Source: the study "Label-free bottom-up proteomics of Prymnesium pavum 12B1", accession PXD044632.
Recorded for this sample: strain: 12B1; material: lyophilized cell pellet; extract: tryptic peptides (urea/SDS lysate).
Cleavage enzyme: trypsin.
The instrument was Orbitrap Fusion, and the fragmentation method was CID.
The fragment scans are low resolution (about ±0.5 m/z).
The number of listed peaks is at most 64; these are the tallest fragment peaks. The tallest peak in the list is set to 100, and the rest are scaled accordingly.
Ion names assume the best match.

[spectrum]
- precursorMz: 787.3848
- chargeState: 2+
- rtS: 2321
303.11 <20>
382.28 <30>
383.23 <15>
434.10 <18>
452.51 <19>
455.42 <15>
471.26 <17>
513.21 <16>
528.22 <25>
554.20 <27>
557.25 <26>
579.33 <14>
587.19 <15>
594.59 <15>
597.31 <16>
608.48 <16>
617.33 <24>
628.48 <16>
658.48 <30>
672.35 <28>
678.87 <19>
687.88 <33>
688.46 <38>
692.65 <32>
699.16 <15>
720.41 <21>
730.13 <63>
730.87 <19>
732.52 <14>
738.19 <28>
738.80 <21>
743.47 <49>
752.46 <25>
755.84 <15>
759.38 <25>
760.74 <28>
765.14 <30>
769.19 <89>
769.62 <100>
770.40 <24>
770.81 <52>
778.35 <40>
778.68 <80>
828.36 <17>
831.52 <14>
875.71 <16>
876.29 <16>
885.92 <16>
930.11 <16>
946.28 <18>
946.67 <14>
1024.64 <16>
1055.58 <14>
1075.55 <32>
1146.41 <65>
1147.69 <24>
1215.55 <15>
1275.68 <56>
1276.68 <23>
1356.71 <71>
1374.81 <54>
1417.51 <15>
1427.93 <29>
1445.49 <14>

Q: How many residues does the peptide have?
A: Residue count: 15.

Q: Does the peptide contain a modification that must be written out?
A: Modifications to report: none.

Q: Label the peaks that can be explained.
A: [(778.68, "prec-H2O^2+"), (1356.71, "b13"), (1146.41, "y11"), (1275.68, "y12"), (1374.81, "y13"), (687.88, "y13^2+"), (1075.55, "y10"), (617.33, "y6"), (1276.68, "y12 M+1"), (678.87, "b13^2+ or y13-H2O^2+"), (471.26, "a5"), (828.36, "b8"), (875.71, "y8"), (628.48, "b6"), (946.67, "y9")]

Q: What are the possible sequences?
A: AQVEAEAEEAKAEAK
Probability correct: 99%
Lower-ranked matches: none found

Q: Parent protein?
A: ADF-H domain-containing protein (AB1Y20_016788, A0AB34IB35), residues 298 to 312.

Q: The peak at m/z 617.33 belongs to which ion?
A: m/z 617.33, ion y6, the last 6 residues (AKAEAK), charge 1+.